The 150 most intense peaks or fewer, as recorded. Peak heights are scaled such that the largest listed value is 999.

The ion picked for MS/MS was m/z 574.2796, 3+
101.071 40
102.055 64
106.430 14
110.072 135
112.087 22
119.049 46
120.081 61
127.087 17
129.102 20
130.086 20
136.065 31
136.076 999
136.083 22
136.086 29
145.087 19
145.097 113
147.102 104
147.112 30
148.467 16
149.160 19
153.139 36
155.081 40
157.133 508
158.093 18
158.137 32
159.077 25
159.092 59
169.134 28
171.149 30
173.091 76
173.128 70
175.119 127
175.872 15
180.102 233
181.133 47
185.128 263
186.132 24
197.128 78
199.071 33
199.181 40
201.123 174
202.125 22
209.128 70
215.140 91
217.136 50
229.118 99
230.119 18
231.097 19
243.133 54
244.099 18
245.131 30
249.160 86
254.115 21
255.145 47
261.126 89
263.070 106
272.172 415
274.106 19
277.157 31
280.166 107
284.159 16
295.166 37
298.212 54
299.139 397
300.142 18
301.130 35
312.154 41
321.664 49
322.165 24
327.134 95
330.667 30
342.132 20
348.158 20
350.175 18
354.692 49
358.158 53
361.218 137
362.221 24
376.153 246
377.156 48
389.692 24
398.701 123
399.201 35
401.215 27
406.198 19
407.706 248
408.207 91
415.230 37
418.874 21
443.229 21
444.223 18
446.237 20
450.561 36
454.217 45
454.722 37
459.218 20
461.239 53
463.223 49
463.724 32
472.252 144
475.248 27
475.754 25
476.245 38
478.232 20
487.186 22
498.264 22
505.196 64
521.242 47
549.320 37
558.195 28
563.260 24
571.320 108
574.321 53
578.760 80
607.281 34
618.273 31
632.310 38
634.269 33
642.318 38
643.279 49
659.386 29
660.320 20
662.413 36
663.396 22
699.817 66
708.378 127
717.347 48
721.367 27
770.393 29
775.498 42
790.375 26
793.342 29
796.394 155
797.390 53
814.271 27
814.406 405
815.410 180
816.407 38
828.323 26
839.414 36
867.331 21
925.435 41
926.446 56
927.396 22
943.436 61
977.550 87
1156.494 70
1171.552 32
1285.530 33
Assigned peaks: none made
Likeliest peptide: no reliable match

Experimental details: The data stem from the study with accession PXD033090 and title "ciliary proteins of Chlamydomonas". Sampled organism(s): Chlamydomonas reinhardtii. Sample conditions: strain: 21gr (CC-1690, mt+); genotype: wild type; material: cilia. Proteins were subjected to digestion with trypsin. The instrument in this experiment was Q Exactive HF; ions were fragmented by HCD.